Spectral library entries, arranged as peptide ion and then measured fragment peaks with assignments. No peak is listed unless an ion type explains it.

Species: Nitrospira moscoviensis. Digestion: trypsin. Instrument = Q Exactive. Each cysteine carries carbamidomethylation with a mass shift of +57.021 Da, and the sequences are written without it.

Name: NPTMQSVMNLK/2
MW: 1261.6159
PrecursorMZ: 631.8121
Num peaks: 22
101.071 48 immonium Q
104.053 41 immonium M
129.102 66 y1-H2O
130.086 29 y1-NH3
147.112 40 y1
184.108 16 a2
195.075 51 b2-NH3
212.102 100 b2
260.196 22 y2
295.139 32 b3-H2O
296.122 27 b3-NH3
313.151 16 b3
359.170 39 internal MNL
374.237 37 y3
401.217 42 y7-H2O^2
505.275 45 y4
604.344 20 y5
691.382 55 y6
802.402 26 y7-NH3
819.435 19 y7
950.465 36 y8
1051.516 21 y9
Certainty: near certain, 99%

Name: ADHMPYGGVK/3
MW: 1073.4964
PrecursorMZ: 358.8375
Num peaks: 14
84.081 100 immonium K-NH3
88.040 8 immonium D
104.053 28 immonium M
110.071 44 immonium H
129.102 65 y1-H2O
130.086 32 y1-NH3
136.075 62 immonium Y
147.112 50 y1
246.180 7 y2
303.202 6 y3
306.117 12 b3-H2O
324.128 33 b3
455.167 8 b4
620.335 5 y6
Certainty: near certain, 99%